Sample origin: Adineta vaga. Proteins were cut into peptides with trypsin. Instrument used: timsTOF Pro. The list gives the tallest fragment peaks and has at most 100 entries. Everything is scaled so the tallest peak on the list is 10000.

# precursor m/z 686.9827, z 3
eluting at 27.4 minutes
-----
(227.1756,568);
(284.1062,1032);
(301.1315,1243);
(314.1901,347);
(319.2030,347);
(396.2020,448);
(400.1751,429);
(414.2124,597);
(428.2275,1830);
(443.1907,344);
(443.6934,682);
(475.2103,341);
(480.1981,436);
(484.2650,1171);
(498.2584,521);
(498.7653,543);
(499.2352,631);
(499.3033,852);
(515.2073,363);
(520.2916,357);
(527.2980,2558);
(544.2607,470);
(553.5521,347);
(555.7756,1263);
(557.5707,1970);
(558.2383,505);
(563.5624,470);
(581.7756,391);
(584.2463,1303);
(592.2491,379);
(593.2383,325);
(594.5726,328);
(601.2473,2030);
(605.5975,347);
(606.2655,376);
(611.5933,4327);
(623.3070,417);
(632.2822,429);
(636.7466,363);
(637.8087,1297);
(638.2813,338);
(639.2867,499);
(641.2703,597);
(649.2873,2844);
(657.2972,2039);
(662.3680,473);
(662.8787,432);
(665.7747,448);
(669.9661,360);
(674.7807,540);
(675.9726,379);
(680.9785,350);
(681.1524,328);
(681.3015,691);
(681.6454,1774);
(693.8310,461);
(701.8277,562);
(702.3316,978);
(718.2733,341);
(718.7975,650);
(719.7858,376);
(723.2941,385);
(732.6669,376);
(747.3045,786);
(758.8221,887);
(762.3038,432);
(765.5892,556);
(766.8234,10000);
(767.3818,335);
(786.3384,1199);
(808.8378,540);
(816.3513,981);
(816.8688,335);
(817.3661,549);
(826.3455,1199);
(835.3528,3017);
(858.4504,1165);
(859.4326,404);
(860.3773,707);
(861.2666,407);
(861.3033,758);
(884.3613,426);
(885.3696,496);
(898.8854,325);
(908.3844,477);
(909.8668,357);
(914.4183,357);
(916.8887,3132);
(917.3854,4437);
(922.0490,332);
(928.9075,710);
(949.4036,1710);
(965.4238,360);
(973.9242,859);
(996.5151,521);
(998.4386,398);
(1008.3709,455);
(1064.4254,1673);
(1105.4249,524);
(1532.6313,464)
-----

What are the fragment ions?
{"428.2275": "y4", "657.2972": "y6 +ND", "786.3384": "y7 +E", "949.4036": "y8 +Y", "475.2103": "y8++", "1064.4254": "y9 +D", "601.2473": "y10++ +H", "674.7807": "y11++ +F", "1532.6313": "y13 +PS", "766.8234": "y13++", "835.3528": "y14++ +H", "916.8887": "y15++ +Y", "611.5933": "y15+++", "649.2873": "y16+++ +I", "227.1756": "b2 +II", "527.2980": "b4 +YH", "858.4504": "b7 +PSF", "498.2584": "b8++ +H", "555.7756": "b9++ +D", "701.8277": "b11++ +YE", "816.3513": "b13++ +ND", "639.2867": "y6-H2O", "592.2491": "y10-H2O++", "665.7747": "y11-H2O++", "826.3455": "y14-H2O++", "908.3844": "y15-NH3++", "499.3033": "a4", "680.9785": "precursor-H2O+++", "681.3015": "precursor-NH3+++", "301.1315": "YH internal", "414.2124": "IYH internal", "584.2463": "PSFHD internal", "917.3854": "y15++ M+1"}

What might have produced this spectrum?
IIYHPSFHDYENDSHGK, probability 99%